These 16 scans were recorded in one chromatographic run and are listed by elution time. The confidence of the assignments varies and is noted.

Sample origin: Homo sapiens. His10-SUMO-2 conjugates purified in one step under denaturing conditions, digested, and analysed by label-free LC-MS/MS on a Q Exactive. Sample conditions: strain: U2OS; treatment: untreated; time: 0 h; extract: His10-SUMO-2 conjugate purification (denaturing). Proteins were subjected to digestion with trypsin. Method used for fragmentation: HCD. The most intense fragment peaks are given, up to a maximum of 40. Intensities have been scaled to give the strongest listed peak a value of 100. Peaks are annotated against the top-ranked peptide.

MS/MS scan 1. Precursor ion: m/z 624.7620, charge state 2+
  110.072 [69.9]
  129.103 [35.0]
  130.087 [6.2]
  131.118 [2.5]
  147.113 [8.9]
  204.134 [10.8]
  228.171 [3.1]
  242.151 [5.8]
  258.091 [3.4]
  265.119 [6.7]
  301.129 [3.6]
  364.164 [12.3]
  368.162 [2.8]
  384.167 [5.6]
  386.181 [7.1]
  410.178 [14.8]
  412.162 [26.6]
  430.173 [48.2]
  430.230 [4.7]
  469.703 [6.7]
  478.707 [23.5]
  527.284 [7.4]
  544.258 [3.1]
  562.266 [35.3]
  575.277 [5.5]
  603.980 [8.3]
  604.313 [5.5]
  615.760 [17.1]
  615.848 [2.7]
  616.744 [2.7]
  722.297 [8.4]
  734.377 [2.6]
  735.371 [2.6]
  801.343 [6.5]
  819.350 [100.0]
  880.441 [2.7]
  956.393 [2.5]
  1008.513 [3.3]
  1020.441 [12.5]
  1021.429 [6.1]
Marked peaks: 147.113 is y1; 204.134 is y2; 364.164 is y3; 562.266 is y5; 722.297 is y6; 819.350 is y7; 410.178 is y7++; 478.707 is y8++; 430.173 is b3; 129.103 is y1-H2O; 130.087 is y1-NH3; 544.258 is y5-H2O; 801.343 is y7-H2O; 469.703 is y8-H2O++; 412.162 is b3-H2O; 265.119 is a2; 615.760 is precursor-H2O++; 258.091 is int. PC[+57.0215]; 301.129 is int. YH; 110.072 is immonium H
Peptide call: EYHPC[+57.0215]PTC[+57.0215]GK (prob. 99%)

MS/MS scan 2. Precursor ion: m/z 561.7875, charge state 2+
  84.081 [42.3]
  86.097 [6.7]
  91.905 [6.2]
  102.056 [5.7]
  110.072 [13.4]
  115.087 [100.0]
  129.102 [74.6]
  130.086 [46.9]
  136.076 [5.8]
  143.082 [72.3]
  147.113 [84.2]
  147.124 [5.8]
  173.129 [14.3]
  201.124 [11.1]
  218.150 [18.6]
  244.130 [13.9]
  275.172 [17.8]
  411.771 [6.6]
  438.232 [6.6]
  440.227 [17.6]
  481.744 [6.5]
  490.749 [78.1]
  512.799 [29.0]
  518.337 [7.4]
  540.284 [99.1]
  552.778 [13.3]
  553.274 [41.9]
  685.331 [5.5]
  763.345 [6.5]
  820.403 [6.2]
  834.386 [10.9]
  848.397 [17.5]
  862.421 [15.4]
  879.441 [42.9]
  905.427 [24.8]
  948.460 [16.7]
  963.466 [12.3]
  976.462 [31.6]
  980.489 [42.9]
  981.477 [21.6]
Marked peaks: 147.113 is y1; 218.150 is y2; 275.172 is y3; 438.232 is y4; 879.441 is y9; 440.227 is y9++; 980.489 is y10; 490.749 is y10++; 143.082 is b1; 244.130 is b2; 685.331 is b7; 848.397 is b8; 905.427 is b9; 976.462 is b10; 129.102 is y1-H2O; 130.086 is y1-NH3; 201.124 is y2-NH3; 862.421 is y9-NH3; 963.466 is y10-NH3; 481.744 is y10-H2O++; 115.087 is a1; 820.403 is a8; 948.460 is a10; 552.778 is precursor-H2O++; 553.274 is precursor-NH3++; 84.081 is immonium K-NH3; 136.076 is immonium Y
Peptide call: [+43.0058]-VTGGRNGYGAK (prob. 99%)

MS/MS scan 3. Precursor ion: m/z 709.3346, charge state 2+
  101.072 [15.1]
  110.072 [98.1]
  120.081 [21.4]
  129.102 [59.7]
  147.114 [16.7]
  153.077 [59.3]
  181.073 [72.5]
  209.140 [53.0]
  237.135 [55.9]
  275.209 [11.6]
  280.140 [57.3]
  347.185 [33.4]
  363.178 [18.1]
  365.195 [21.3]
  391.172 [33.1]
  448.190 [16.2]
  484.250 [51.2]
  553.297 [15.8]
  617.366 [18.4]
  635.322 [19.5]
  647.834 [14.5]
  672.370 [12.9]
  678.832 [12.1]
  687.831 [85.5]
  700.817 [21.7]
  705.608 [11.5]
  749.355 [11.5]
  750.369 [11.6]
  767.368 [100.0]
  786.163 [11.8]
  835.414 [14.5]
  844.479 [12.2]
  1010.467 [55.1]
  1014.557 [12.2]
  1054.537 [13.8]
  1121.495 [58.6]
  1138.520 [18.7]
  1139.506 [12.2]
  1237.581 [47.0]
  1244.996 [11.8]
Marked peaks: 147.114 is y1; 484.250 is y4; 767.368 is y7; 1010.467 is y9; 1138.520 is y10; 1237.581 is y11; 181.073 is b1; 280.140 is b2; 129.102 is y1-H2O; 749.355 is y7-H2O; 1121.495 is y10-NH3; 391.172 is b3-NH3; 448.190 is b4-NH3; 153.077 is a1; 700.817 is precursor-NH3++; 101.072 is immonium Q; 110.072 is immonium H
Peptide call: [+43.0058]-HVQGWPADHAEK (prob. 99%)

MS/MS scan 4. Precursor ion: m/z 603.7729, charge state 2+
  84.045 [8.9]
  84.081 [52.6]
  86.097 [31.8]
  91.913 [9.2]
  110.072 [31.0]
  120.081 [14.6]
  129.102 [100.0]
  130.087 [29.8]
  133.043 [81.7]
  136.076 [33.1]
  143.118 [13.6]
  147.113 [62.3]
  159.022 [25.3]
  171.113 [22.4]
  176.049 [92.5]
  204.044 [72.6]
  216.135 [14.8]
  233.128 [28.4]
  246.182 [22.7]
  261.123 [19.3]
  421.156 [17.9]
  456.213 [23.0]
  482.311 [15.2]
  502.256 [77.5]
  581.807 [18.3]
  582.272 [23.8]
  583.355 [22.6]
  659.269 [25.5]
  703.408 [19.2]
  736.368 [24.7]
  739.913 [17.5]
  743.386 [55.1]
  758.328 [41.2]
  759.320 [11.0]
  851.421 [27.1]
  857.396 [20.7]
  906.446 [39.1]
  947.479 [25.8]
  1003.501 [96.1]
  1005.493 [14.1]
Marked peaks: 147.113 is y1; 246.182 is y2; 482.311 is y4; 583.355 is y5; 743.386 is y6; 906.446 is y7; 1003.501 is y8; 502.256 is y8++; 204.044 is b1; 129.102 is y1-H2O; 130.087 is y1-NH3; 176.049 is a1; 233.128 is int. PY-CO; 261.123 is int. PY; 421.156 is int. PYC[+57.0215]; 758.328 is int. PYC[+57.0215]THV; 84.081 is immonium K-NH3; 110.072 is immonium H; 133.043 is immonium C(cam); 136.076 is immonium Y
Peptide call: [+43.0058]-C[+57.0215]PYC[+57.0215]THVVK (prob. 99%)

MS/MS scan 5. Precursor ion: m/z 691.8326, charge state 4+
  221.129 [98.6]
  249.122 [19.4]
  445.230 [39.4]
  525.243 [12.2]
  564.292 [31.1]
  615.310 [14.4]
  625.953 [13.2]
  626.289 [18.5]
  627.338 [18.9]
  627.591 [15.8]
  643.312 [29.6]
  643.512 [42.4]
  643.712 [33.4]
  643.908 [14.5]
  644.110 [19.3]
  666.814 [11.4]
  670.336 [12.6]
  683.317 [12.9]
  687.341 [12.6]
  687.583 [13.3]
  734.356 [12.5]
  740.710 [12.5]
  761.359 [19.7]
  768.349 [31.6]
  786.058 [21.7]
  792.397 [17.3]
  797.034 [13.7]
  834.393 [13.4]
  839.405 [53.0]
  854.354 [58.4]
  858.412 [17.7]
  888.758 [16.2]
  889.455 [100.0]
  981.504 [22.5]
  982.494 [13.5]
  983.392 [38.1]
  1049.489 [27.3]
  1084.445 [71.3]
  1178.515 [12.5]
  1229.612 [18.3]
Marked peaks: 564.292 is y4; 792.397 is y6; 889.455 is y7; 445.230 is y7++; 1049.489 is y8; 525.243 is y8++; 1178.515 is y9; 768.349 is y12++; 786.058 is y19+++; 839.405 is y20+++; 249.122 is b2; 1229.612 is b10; 615.310 is b10++; 858.412 is b14++; 625.953 is b15+++; 734.356 is b18+++; 221.129 is a2; 687.341 is precursor-H2O++++; 687.583 is precursor-NH3++++; 626.289 is b15+++ isotope
Peptide call: TFC[+57.0215]HNLRATKPPYEC[+57.0215]PVETC[+57.0215]RK (prob. 90%)

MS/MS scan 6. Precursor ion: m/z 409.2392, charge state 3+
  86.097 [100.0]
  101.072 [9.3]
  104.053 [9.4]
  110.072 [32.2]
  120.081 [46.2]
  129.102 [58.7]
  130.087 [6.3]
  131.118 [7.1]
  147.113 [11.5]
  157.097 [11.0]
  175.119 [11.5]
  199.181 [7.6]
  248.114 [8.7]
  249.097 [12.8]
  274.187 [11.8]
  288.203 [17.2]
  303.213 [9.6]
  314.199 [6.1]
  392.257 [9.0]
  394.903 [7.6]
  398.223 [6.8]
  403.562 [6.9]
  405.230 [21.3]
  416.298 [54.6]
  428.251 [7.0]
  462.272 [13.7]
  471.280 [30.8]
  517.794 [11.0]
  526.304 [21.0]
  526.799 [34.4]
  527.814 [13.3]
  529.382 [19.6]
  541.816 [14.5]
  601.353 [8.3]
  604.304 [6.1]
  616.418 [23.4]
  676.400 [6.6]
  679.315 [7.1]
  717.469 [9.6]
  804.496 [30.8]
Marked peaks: 147.113 is y1; 303.213 is y2; 416.298 is y3; 529.382 is y4; 616.418 is y5; 717.469 is y6; 804.496 is y7; 471.280 is y8++; 157.097 is b1; 130.087 is y1-NH3; 462.272 is y8-H2O++; 526.304 is y9-H2O++; 526.799 is y9-NH3++; 679.315 is b6-H2O; 129.102 is a1; 403.562 is precursor-NH3+++; 86.097 is immonium L/I; 101.072 is immonium Q; 110.072 is immonium H
Peptide call: [+43.0058]-LQHSTSILRK (prob. 99%)

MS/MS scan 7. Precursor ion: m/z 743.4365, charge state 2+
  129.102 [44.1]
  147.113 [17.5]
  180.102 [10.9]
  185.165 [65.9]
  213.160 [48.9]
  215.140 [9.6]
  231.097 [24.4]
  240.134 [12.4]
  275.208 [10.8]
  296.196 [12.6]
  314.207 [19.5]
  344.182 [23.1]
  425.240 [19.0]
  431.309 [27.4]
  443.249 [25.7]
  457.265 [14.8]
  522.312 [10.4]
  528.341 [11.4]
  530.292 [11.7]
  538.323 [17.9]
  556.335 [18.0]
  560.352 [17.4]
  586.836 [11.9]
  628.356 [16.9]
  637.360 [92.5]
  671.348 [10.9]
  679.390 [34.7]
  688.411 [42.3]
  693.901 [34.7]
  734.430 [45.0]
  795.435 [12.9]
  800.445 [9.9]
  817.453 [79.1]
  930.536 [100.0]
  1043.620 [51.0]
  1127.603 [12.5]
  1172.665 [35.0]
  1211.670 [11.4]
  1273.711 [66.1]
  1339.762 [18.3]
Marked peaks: 147.113 is y1; 275.208 is y2; 431.309 is y3; 560.352 is y4; 688.411 is y5; 817.453 is y6; 930.536 is y7; 1043.620 is y8; 522.312 is y8++; 1172.665 is y9; 586.836 is y9++; 1273.711 is y10; 637.360 is y10++; 693.901 is y11++; 213.160 is b2; 314.207 is b3; 443.249 is b4; 556.335 is b5; 1211.670 is b10; 1339.762 is b11; 129.102 is y1-H2O; 628.356 is y10-H2O++; 296.196 is b3-H2O; 425.240 is b4-H2O; 538.323 is b5-H2O; 185.165 is a2; 528.341 is a5; 734.430 is precursor-H2O++; 215.140 is int. LT; 231.097 is int. TE; 344.182 is int. LTE; 457.265 is int. LTEL
Peptide call: VLTELLEQERKK (prob. 99%)

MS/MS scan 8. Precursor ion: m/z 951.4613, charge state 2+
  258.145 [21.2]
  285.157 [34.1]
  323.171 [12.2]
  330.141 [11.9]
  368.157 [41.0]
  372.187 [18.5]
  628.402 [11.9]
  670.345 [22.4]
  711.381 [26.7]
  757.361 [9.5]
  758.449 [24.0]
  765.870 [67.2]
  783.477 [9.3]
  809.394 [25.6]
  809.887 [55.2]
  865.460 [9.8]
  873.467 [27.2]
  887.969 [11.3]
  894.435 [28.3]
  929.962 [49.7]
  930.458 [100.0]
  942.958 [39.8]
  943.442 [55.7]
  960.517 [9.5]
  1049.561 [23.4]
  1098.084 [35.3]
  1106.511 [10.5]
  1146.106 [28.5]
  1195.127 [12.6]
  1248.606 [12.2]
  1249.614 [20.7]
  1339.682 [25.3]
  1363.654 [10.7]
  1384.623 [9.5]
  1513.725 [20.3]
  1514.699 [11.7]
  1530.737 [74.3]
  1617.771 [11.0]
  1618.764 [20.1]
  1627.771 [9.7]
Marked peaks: 758.449 is y6; 873.467 is y7; 960.517 is y8; 1248.606 is y10; 1530.737 is y13; 765.870 is y13++; 1617.771 is y14; 809.394 is y14++; 894.435 is y16++; 285.157 is b3; 372.187 is b4; 258.145 is y2-H2O; 1513.725 is y13-NH3; 757.361 is y13-NH3++; 942.958 is precursor-NH3++; 1618.764 is y14 isotope
Peptide call: [+43.0058]-AGLSPANC[+57.0215]QSDRVNLEK (prob. 90%)

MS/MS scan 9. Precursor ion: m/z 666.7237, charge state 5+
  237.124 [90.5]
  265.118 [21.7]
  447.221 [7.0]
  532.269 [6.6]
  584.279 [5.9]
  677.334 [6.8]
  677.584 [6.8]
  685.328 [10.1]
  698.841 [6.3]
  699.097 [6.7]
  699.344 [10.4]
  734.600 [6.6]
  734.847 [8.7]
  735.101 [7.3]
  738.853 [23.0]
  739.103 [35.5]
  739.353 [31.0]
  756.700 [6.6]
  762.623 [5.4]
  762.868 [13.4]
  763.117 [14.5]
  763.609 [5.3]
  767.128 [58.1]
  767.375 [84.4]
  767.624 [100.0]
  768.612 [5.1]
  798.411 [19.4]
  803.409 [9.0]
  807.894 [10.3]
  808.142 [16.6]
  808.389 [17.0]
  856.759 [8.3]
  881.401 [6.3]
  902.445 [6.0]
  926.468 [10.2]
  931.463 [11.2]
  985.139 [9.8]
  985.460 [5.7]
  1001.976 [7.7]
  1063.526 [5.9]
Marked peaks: 447.221 is y4; 584.279 is y5; 685.328 is y6; 798.411 is y7; 926.468 is y8; 1063.526 is y9; 532.269 is y9++; 803.409 is y21+++; 856.759 is y22+++; 902.445 is y23+++; 931.463 is y24+++; 265.118 is b2; 237.124 is a2
Peptide call: TYIC[+57.0215]SHC[+57.0215]GESFLDRSVLLQHQLTHGNEK (prob. 90%)

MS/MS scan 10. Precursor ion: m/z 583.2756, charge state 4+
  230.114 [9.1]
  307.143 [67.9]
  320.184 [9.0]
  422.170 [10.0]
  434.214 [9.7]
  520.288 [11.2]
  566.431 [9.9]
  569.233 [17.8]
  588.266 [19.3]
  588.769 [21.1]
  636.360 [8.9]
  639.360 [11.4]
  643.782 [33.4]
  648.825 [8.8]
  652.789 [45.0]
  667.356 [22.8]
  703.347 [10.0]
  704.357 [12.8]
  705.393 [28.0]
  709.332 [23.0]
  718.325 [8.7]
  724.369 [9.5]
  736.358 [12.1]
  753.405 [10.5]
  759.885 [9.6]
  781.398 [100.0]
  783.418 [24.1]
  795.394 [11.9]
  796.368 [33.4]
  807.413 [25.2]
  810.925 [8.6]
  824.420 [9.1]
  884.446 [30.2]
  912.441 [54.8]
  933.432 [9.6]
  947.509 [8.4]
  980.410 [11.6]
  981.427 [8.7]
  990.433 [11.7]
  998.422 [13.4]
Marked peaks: 307.143 is y2; 422.170 is y3; 569.233 is y4; 796.368 is y7; 933.432 is y8; 588.266 is y11++; 652.789 is y12++; 709.332 is y13++; 520.288 is b4; 667.356 is b5; 781.398 is b6; 912.441 is b7; 643.782 is y12-H2O++; 639.360 is a5; 753.405 is a6; 884.446 is a7; 588.769 is y11++ isotope
Peptide call: IRSYFNMIEGQGHGAVFDC[+57.0215]K isolated at M+1 (prob. 90%)

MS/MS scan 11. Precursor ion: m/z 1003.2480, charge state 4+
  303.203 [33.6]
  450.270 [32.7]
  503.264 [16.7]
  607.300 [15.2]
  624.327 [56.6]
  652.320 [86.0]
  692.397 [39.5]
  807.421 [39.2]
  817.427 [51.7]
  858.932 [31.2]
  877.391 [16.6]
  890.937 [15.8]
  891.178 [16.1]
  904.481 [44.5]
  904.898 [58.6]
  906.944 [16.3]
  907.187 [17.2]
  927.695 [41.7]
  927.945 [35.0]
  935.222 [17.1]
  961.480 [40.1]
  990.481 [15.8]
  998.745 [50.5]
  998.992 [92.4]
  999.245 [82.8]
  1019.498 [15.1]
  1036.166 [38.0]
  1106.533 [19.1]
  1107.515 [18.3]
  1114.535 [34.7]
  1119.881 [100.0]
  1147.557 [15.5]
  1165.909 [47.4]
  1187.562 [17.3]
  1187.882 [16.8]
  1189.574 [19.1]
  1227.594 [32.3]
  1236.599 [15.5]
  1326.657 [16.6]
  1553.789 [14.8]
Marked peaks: 303.203 is y3; 450.270 is y4; 692.397 is y6; 807.421 is y7; 904.481 is y8; 817.427 is y14++; 1119.881 is y31+++; 652.320 is b5; 1147.557 is b10; 1553.789 is b14; 858.932 is b15++; 1106.533 is b30+++; 624.327 is a5; 998.745 is precursor-NH3++++; 998.992 is precursor-NH3++++ isotope; 999.245 is precursor-NH3++++ 2nd isotope
Peptide call: WSIQHPGGQRVIGHYAGEDATDAFRAFHPDLEFVGK isolated at M+1 (prob. 90%)

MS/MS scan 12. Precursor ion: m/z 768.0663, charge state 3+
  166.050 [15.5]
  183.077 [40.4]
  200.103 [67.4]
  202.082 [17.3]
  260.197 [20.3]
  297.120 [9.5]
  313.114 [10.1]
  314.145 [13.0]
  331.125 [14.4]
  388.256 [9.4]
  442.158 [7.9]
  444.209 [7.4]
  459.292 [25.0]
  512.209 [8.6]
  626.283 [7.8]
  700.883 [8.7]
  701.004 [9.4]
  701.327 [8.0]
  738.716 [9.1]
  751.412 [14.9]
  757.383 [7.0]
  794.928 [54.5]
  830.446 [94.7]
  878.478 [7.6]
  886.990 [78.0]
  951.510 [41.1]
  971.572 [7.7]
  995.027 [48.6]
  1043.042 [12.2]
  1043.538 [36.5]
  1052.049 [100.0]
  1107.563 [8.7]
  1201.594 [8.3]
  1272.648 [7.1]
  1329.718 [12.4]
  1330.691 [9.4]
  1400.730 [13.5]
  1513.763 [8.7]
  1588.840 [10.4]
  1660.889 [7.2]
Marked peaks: 260.197 is y2; 388.256 is y3; 459.292 is y4; 971.572 is y8; 1329.718 is y11; 700.883 is y12++; 751.412 is y13++; 1588.840 is y14; 794.928 is y14++; 830.446 is y15++; 886.990 is y16++; 951.510 is y17++; 995.027 is y18++; 1052.049 is y19++; 200.103 is b2; 314.145 is b3; 878.478 is y16-NH3++; 1043.042 is y19-H2O++; 1043.538 is y19-NH3++; 1107.563 is y20-NH3++; 183.077 is b2-NH3; 297.120 is b3-NH3; 512.209 is b5-H2O; 626.283 is b6-NH3; 202.082 is int. NS; 313.114 is int. NSE-H2O; 331.125 is int. NSE; 444.209 is int. NSEL
Peptide call: AQNSELASTANMLREQVAQLK (prob. 99%)

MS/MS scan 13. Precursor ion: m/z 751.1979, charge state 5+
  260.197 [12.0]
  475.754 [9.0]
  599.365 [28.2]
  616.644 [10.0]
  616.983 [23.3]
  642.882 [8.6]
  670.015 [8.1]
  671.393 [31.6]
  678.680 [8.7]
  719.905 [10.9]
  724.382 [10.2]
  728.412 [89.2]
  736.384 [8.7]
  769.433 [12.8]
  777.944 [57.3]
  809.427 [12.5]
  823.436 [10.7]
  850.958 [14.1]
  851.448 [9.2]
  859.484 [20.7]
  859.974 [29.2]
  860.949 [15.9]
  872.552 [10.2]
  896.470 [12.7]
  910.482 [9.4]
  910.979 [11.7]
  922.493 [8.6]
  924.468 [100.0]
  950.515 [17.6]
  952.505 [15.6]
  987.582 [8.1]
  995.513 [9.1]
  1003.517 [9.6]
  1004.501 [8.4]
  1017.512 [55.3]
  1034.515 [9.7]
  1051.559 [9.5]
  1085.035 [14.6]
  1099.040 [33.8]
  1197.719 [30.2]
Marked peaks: 260.197 is y2; 872.552 is y7; 987.582 is y8; 1197.719 is y10; 599.365 is y10++; 642.882 is y11++; 671.393 is y12++; 728.412 is y13++; 777.944 is y14++; 859.484 is y15++; 952.505 is y16++; 809.427 is b15++; 924.468 is b17++; 616.644 is b17+++; 1017.512 is b18++; 678.680 is b18+++; 1099.040 is b19++; 719.905 is y13-NH3++; 769.433 is y14-NH3++; 850.958 is b16-H2O++; 851.448 is b16-NH3++; 616.983 is b17+++ isotope
Peptide call: GLSSHARSHLRQMGVTEWYVNGSPIDTLREILK isolated at M+1 (prob. 90%)

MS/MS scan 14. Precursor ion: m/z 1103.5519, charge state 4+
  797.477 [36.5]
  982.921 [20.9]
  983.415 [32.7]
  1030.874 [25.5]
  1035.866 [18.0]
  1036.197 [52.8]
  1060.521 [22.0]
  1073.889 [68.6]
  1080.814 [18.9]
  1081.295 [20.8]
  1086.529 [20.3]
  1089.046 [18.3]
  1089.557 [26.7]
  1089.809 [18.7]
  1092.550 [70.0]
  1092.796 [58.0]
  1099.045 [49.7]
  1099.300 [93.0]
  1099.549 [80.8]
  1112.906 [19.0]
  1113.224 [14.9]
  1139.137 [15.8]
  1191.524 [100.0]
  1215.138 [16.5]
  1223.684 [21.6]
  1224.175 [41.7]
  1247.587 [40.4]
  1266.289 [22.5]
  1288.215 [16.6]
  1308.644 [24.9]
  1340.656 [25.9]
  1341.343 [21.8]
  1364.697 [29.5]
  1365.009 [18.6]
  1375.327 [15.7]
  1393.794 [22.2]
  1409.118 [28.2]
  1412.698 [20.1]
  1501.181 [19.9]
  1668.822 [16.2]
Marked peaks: 797.477 is y14++; 1223.684 is y22++; 1288.215 is y23++; 1030.874 is y27+++; 1073.889 is y28+++; 1340.656 is y36+++; 1191.524 is b11; 982.921 is b17++; 1409.118 is b25++; 1501.181 is b27++; 1412.698 is b38+++; 1099.045 is precursor-NH3++++; 983.415 is b17++ isotope; 1099.300 is precursor-NH3++++ isotope; 1099.549 is precursor-NH3++++ 2nd isotope; 1224.175 is y22++ isotope
Peptide call: YRAPQGC[+57.0215]SGVDEC[+57.0215]ARQEGLTFFGTELAPVRQQELASLLR isolated at M+1 (prob. 60%)

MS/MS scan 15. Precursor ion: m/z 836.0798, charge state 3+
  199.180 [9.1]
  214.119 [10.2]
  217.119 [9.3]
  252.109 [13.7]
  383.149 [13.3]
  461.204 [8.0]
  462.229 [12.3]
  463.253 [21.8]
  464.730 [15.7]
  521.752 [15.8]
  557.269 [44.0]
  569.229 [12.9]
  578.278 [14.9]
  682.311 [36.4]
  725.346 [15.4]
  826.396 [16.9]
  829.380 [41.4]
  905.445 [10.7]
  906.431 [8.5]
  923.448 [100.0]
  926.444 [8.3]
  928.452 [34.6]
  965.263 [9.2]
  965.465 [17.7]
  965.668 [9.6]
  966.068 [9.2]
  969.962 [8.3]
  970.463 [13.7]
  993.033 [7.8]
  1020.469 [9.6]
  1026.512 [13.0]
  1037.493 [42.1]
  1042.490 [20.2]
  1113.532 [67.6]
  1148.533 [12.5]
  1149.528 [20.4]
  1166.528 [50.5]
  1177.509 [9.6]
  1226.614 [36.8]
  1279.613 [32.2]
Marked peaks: 463.253 is y4; 578.278 is y5; 725.346 is y6; 826.396 is y7; 923.448 is y8; 462.229 is y8++; 1037.493 is y9; 1166.528 is y10; 1279.613 is y11; 252.109 is b2; 383.149 is b3; 569.229 is b4; 682.311 is b5; 829.380 is b6; 928.452 is b7; 464.730 is b7++; 1042.490 is b8; 521.752 is b8++; 1113.532 is b9; 557.269 is b9++; 1226.614 is b10; 905.445 is y8-H2O; 906.431 is y8-NH3; 1020.469 is y9-NH3; 1148.533 is y10-H2O; 214.119 is int. VN; 461.204 is int. PTFD; 1149.528 is y10-H2O isotope
Peptide call: NHMWIFVNALIENPTFDSQTK isolated at M+1 (prob. 90%)

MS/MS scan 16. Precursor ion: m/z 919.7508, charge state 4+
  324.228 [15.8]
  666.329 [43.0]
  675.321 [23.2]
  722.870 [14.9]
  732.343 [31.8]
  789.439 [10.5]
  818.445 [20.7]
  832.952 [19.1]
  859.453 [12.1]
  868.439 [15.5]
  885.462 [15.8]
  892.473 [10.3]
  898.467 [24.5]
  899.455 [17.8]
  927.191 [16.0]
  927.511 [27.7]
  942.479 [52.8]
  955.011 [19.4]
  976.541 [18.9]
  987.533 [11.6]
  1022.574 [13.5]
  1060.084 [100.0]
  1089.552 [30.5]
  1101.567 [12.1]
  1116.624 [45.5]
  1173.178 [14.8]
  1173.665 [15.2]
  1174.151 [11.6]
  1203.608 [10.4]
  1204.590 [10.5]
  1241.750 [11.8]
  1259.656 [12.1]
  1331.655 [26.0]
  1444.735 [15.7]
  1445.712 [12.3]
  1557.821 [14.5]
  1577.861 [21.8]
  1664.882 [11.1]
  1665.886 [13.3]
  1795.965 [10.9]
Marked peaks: 1577.861 is y13; 789.439 is y13++; 1664.882 is y14; 832.952 is y14++; 1795.965 is y15; 898.467 is y15++; 955.011 is y16++; 1060.084 is y18++; 1116.624 is y19++; 1173.178 is y20++; 675.321 is b6; 732.343 is b7; 942.479 is b9; 1089.552 is b10; 1203.608 is b11; 1331.655 is b12; 666.329 is b12++; 1444.735 is b13; 722.870 is b13++; 1557.821 is b14; 324.228 is int. ILP; 1665.886 is y14 isotope
Peptide call: [+43.0058]-AREFGAGPLFNQILPLLMSPTLEDQERHLLVK (prob. 90%)